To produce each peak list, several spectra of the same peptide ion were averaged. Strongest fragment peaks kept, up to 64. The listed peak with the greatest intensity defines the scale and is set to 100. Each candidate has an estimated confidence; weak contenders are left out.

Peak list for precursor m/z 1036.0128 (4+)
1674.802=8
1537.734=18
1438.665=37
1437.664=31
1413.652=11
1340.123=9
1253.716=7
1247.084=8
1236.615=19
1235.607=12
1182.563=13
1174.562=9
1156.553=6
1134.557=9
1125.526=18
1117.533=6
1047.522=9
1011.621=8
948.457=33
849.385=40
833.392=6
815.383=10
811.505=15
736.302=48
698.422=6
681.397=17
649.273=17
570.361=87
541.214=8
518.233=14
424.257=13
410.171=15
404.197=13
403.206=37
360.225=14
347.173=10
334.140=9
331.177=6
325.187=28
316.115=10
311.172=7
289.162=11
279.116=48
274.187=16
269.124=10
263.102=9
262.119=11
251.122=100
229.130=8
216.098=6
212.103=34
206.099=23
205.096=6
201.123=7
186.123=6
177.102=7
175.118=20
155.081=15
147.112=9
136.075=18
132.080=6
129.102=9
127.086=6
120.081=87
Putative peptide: REYLYFLKHLNEEELGQLQTQASDTSVVLSMDNNR
Confidence: high
Modified residues: none
Source protein: Keratin, type II cytoskeletal 78 (KRT78, Q8N1N4)
Species: Homo sapiens
Order not fixed by the main ion series: R1-A22, S23-D24
Peak annotations: 120.081 imm F | 136.075 imm Y | 175.118 y1 | 269.124 b2-NH3 | 289.162 y2 | 403.206 y3 | 518.233 y4 | 649.273 y5 | 736.302 y6 | 849.385 y7 | 948.457 y8 | 1047.522 y9 | 1117.533 y10-NH3 | 1134.557 y10 | 1235.607 y11 | 1437.664 y13 | 1438.665 y13 M+1

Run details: Sample: Homo sapiens. Fragmentation | HCD.